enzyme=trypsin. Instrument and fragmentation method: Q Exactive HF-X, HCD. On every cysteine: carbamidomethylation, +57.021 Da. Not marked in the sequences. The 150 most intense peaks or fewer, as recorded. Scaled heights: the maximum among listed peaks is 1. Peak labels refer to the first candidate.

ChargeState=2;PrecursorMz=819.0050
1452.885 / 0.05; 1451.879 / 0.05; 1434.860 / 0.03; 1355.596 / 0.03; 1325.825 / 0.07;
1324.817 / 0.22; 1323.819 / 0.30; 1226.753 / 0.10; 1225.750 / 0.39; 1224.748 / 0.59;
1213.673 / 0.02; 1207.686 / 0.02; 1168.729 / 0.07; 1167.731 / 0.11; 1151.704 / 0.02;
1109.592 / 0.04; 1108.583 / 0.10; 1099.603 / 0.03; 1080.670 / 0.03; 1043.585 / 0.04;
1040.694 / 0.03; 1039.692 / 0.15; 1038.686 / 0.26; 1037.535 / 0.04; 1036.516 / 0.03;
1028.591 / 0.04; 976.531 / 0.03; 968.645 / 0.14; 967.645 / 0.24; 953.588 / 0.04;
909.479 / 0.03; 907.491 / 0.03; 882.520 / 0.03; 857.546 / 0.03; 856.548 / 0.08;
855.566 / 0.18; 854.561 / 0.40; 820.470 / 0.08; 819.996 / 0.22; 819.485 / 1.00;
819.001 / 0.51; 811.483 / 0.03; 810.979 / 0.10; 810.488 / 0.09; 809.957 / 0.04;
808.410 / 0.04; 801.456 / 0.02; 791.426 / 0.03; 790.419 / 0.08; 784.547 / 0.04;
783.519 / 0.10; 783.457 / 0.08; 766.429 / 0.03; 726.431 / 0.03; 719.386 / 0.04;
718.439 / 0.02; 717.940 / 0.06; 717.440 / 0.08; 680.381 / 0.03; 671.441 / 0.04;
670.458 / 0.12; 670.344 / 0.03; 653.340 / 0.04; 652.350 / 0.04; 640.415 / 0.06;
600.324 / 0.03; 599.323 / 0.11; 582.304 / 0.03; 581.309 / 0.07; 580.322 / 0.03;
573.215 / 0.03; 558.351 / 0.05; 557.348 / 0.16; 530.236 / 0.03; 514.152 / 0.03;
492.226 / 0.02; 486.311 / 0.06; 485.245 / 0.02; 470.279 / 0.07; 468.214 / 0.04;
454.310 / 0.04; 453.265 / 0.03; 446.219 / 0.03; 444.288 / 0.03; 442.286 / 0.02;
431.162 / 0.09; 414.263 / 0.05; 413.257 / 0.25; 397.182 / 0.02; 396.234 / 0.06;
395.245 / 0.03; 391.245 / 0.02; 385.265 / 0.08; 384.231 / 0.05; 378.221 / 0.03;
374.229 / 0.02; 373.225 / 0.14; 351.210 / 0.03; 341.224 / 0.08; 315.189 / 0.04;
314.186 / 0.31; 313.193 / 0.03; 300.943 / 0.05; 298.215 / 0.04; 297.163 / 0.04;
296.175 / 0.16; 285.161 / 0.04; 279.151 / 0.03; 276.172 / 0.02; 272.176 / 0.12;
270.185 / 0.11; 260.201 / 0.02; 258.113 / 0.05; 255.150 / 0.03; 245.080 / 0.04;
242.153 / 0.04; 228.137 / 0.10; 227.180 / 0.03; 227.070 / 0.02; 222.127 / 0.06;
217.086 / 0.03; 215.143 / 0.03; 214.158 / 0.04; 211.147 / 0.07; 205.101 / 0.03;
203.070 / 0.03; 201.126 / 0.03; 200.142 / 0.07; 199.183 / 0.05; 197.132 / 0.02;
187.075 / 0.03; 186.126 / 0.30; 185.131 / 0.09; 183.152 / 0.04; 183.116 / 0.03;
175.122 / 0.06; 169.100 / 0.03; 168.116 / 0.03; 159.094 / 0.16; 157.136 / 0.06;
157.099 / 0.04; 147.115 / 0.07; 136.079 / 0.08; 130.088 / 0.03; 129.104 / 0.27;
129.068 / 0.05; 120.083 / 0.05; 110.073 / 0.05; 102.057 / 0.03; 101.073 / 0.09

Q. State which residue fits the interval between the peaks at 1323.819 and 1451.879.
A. With a residue mass of 128.059, glutamine (Q) matches the gap of 128.060.

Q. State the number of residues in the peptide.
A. It has 16 residues.

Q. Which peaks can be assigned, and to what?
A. 175.12 (y1 +R) | 272.18 (y2 +P) | 373.23 (y3 +T) | 486.31 (y4 +L) | 557.35 (y5 +A) | 783.52 (y7 +IL) | 854.56 (y8 +A) | 967.65 (y9 +I) | 1038.69 (y10 +A) | 1167.73 (y11 +E) | 1224.75 (y12 +G) | 1323.82 (y13 +V) | 1451.88 (y14 +Q) | 186.13 (b2 +GK) | 314.19 (b3 +Q) | 413.26 (b4 +V) | 470.28 (b5 +G) | 599.32 (b6 +E) | 1151.70 (b12) | 255.15 (y2-NH3) | 1434.86 (y14-NH3) | 717.44 (y14-H2O++) | 168.12 (b2-H2O) | 169.10 (b2-NH3) | 296.18 (b3-H2O) | 297.16 (b3-NH3) | 395.25 (b4-H2O) | 396.23 (b4-NH3) | 581.31 (b6-H2O) | 652.35 (b7-H2O) | 653.34 (b7-NH3) | 442.29 (a5) | 810.49 (prec-NH3++) | 819.00 (prec++) | 129.10 (int VG-CO) | 157.10 (int VG) | 157.14 (int AI-CO) | 185.13 (int AI) | 187.08 (int GE) | 197.13 (int LT-H2O) | 199.18 (int IL-CO) | 200.14 (int QV-CO) | 215.14 (int LT) | 227.18 (int IL) | 228.14 (int QV) | 258.11 (int GEA) | 285.16 (int QVG) | 298.22 (int IAI) | 101.07 (immonium Q) | 102.06 (immonium E) | 315.19 (b3 isotope) | 374.23 (y3 isotope) | 414.26 (b4 isotope) | 558.35 (y5 isotope) | 600.32 (b6 isotope) | 717.94 (y14-H2O++ isotope) | 718.44 (y14-H2O++ 2nd isotope) | 855.57 (y8 isotope) | 968.65 (y9 isotope) | 1039.69 (y10 isotope) | 1040.69 (y10 2nd isotope) | 1168.73 (y11 isotope) | 1225.75 (y12 isotope) | 1226.75 (y12 2nd isotope) | 1324.82 (y13 isotope) | 1325.83 (y13 2nd isotope) | 1452.89 (y14 isotope)

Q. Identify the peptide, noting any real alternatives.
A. GKQVGEAIAILALTPR
Estimated confidence: confident

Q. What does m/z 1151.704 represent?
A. For m/z 1151.704, the assignment is b12: the first 12 residues (GKQVGEAIAILA), charge 1+.